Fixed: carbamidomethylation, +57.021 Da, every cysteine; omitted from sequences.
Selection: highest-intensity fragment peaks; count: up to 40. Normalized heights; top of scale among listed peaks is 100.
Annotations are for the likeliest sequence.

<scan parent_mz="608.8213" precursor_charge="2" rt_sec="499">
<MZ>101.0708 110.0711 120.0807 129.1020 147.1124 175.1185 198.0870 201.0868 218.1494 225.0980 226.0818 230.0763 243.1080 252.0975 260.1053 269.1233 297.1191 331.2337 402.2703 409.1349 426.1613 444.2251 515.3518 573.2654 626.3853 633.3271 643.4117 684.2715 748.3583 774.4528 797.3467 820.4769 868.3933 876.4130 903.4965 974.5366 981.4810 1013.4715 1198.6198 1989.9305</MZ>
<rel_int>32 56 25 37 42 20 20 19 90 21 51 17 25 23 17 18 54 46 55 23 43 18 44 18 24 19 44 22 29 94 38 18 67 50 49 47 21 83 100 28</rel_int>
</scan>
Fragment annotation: y1 +K = 147.1124, y2 +A = 218.1494, y3 +I = 331.2337, y4 +A = 402.2703, y5 +L = 515.3518, y6 +Q = 643.4117, y7 +M = 774.4528, y8 +E = 903.4965, y9 +A = 974.5366, b2 +QN = 243.1080, y1-H2O = 129.1020, y6-NH3 = 626.3853, b2-H2O = 225.0980, b2-NH3 = 226.0818, b3-NH3 = 297.1191, b4-NH3 = 426.1613, b6-H2O = 684.2715, b8-H2O = 868.3933, b9-H2O = 981.4810, a1 = 101.0708, internal AE = 201.0868, internal MQ = 260.1053, internal MQLA = 444.2251
Assignment: QNAEMQLAIAK
How sure: 0.99
Modified residues: none
Chemical formula: C51H89N15O17S
Calculated monoisotopic mass: 1215.6282 Da
Precursor mass error: -0.1 ppm
Share of listed intensity explained: 62%
Cleavages seen: 9 of 10
Neutral mass: 1215.628 Da
Further peaks fit a co-eluting peptide: INDNSEAPAHLQTDFQMLHQDESNKR/5 at m/z 608.49, with y1 = 175.1185, y5 = 633.3271, y6 = 748.3583, y7 = 876.4130, y8 = 1013.4715, y16 = 1989.9305

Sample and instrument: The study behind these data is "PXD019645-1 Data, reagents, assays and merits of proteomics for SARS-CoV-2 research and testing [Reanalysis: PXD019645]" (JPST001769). Proteolysis: trypsin. Instrument used: Orbitrap Fusion Lumos.